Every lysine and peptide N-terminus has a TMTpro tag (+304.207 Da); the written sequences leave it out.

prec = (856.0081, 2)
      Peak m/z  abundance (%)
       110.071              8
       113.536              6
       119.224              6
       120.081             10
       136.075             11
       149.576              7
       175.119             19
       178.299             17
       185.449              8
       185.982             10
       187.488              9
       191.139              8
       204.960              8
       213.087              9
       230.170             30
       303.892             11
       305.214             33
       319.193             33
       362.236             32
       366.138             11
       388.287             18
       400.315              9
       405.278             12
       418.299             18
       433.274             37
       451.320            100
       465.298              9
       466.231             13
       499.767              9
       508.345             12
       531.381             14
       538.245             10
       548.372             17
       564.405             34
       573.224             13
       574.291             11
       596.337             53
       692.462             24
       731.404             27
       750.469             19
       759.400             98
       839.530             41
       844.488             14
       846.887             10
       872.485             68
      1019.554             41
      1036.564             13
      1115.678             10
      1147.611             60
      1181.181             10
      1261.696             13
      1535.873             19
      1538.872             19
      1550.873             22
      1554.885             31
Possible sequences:
1. GAYYIFQIK: 99%
Formula: C71[13C]14H129N13[15N]4O19; Matched intensity: 58%; Cleavages seen: 8 of 8; Protein: Fibulin-5 (Fbln5, Q9WVH9); Location: 376-384; Precursor neutral mass: 1710.002 Da; Residues whose order the peaks leave open: none
What each peak is: 120.08 (F immonium), 136.08 (Y immonium), 305.21 (intact tag), 362.24 (b1), 405.28 (a2), 433.27 (b2), 451.32 (y1), 564.41 (y2), 596.34 (b3), 692.46 (y3), 731.40 (a4), 759.40 (b4), 839.53 (y4), 844.49 (a5), 872.49 (b5), 1019.55 (b6), 1115.68 (y6), 1147.61 (b7)

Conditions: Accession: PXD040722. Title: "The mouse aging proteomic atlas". Sample source (organism): Mus musculus. Tissue pulverised in liquid nitrogen; whole-tissue lysate in Laemmli buffer or low-soluble fraction after SDS/water washes; S-Trap trypsin digestion, TMT16plex labelling, high-pH RP fractionation; nano-LC C18 on Orbitrap Fusion Lumos, positive DDA. Proteins were proteolysed with trypsin. Run on Orbitrap Fusion Lumos.